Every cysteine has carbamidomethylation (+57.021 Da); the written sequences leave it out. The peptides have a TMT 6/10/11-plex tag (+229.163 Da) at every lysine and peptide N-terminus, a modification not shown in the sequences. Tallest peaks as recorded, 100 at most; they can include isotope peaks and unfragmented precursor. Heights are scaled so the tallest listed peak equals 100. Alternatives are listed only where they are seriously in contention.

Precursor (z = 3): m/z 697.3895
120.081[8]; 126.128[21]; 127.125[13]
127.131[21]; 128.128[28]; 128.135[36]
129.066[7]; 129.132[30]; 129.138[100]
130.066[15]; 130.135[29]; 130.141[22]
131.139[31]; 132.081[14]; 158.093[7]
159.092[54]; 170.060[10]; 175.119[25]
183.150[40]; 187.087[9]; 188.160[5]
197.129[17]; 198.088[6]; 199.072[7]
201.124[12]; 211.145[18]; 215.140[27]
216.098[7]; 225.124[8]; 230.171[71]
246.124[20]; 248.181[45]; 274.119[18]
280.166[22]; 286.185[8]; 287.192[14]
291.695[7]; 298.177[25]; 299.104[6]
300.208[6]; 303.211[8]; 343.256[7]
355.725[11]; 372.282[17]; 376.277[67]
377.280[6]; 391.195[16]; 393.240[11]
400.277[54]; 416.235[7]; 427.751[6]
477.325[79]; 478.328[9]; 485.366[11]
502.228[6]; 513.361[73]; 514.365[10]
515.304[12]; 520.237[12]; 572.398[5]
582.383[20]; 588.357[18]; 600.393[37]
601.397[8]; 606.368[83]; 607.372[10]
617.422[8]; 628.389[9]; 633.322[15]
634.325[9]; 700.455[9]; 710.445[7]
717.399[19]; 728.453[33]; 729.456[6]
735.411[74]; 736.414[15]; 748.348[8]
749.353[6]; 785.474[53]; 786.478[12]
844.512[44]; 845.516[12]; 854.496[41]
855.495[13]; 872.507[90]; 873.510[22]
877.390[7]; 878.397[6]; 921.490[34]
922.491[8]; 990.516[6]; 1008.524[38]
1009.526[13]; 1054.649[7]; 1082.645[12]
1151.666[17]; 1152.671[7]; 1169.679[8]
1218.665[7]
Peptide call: GLLSQGSPLSWEETK 0.99
PTMs: only the fixed ones
Theoretical neutral mass: 2089.1461 Da
Precursor mass error: +0.3 ppm
Explained intensity: 82%
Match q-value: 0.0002
Taxon: Homo sapiens
Measured neutral mass: 2089.147 Da
Residues the ladder does not order: P8-L9
Assignments: y1 (376.277); y2 (477.325); y3 (606.368); y4 (735.411); y5 (921.490); y6 (1008.524); y8 (1218.665); b1 (287.192); b2 (400.277); b3 (513.361); b4 (600.393); b5 (728.453); b6 (785.474); b7 (872.507); b9 (1082.645); b10 (1169.679); y3-H2O (588.357); y4-H2O (717.399); y6-H2O (990.516); b4-H2O (582.383); b5-H2O (710.445); b7-H2O (854.496); b10-H2O (1151.666); a2 (372.282); a3 (485.366); a4 (572.398); a5 (700.455); a7 (844.512); a9 (1054.649); int PL-CO (183.150); int SQ-H2O (198.088); int LS (201.124); int PL (211.145); int SQ (216.098); int SW-CO (246.124); int SW (274.119); int SPL-H2O (280.166); int SPL (298.177); imm(W) (159.092); whole tag (230.171); reporter ion (126.128); reporter ion (127.125); reporter ion (127.131); reporter ion (128.128); reporter ion (128.135); reporter ion (129.132); reporter ion (129.138); reporter ion (130.135); reporter ion (130.141); reporter ion (131.139); y1 isotope (377.280); y2 isotope (478.328); b3 isotope (514.365); b4 isotope (601.397); y3 isotope (607.372); b5 isotope (729.456); y4 isotope (736.414); b6 isotope (786.478); a7 isotope (845.516); b7-H2O isotope (855.495); b7 isotope (873.510); y5 isotope (922.491); y6 isotope (1009.526); b10-H2O isotope (1152.671)

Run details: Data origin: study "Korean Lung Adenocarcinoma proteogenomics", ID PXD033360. Sample origin: Homo sapiens. Sample details: material: lung tissue; clinical group: never-smoker lung adenocarcinoma without EGFR or ALK alteration; extract: tryptic peptides, high-pH reversed-phase fraction, global proteome; fraction: 9. Peptides were generated by digestion with trypsin. Recorded with HCD fragmentation (instrument: Q Exactive).